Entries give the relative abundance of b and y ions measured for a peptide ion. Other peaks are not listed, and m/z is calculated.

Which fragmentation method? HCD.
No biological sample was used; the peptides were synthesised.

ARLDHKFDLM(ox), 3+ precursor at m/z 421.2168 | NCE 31
(166.053, 39%) y1
(228.146, 5%) b2
(279.137, 6%) y2
(297.161, 9%) b5²⁺
(341.230, 3%) b3
(361.209, 33%) b6²⁺
(394.164, 1%) y3
(403.697, 1%) y6²⁺
(434.743, 15%) b7²⁺
(456.257, 100%) b4
(492.257, 49%) b8²⁺
(548.799, 19%) b9²⁺
(593.315, 30%) b5
(669.328, 3%) y5
(721.410, 4%) b6
(983.506, 3%) b8

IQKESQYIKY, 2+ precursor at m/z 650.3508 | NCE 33
(182.081, 12%) y1
(242.150, 49%) b2
(310.176, 96%) y2
(370.245, 4%) b3
(423.260, 11%) y3
(439.224, 3%) b7²⁺
(499.287, 17%) b4
(529.779, 20%) y8²⁺
(586.324, 17%) y4
(593.809, 12%) y9²⁺
(714.382, 15%) y5
(801.414, 24%) y6
(877.441, 49%) b7
(930.457, 37%) y7
(990.525, 27%) b8
(1058.552, 100%) y8
(1186.610, 8%) y9

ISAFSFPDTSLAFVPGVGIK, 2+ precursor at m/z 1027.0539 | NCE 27
(147.113, 2%) y1
(201.123, 3%) b2
(272.160, 7%) b3
(317.218, 9%) y3
(416.287, 1%) y4
(419.229, 5%) b4
(473.308, 2%) y5
(506.261, 6%) b5
(570.361, 100%) y6
(653.329, 11%) b6
(669.429, 16%) y7
(700.893, 12%) y14²⁺
(774.427, 11%) y15²⁺
(816.498, 12%) y8
(887.535, 15%) y9
(966.457, 2%) b9
(1000.619, 6%) y10
(1087.651, 8%) y11
(1188.699, 6%) y12
(1237.610, 1%) b12
(1303.726, 4%) y13
(1384.678, 1%) b13
(1400.778, 89%) y14
(1483.747, 2%) b14
(1547.847, 9%) y15
(1634.879, 9%) y16

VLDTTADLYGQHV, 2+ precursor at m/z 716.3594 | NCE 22
(213.160, 28%) b2
(255.145, 4%) y2
(328.187, 14%) b3
(383.204, 1%) y3
(429.234, 10%) b4
(440.225, 21%) y4
(502.246, 2%) y9²⁺
(530.282, 6%) b5
(552.770, 1%) y10²⁺
(601.319, 6%) b6
(603.289, 16%) y5
(610.283, 4%) y11²⁺
(657.820, 6%) b12²⁺
(666.825, 6%) y12²⁺
(716.346, 100%) b7
(829.430, 4%) b8
(831.400, 16%) y7
(902.437, 20%) y8
(992.494, 4%) b9
(1003.484, 12%) y9
(1104.532, 9%) y10
(1219.559, 26%) y11
(1332.643, 1%) y12

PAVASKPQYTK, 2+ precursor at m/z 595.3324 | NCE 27
(147.113, 14%) y1
(169.097, 100%) b2
(248.160, 17%) y2
(268.166, 69%) b3
(339.203, 36%) b4
(411.224, 9%) y3
(426.235, 18%) b5
(461.753, 9%) y8²⁺
(471.756, 4%) b9²⁺
(511.287, 95%) y9²⁺
(522.280, 10%) b10²⁺
(539.282, 2%) y4
(546.806, 57%) y10²⁺
(554.330, 21%) b6
(636.335, 69%) y5
(764.430, 17%) y6
(779.441, 6%) b8
(851.462, 62%) y7
(922.499, 95%) y8
(942.504, 13%) b9
(1021.568, 57%) y9
(1043.552, 10%) b10
(1092.605, 18%) y10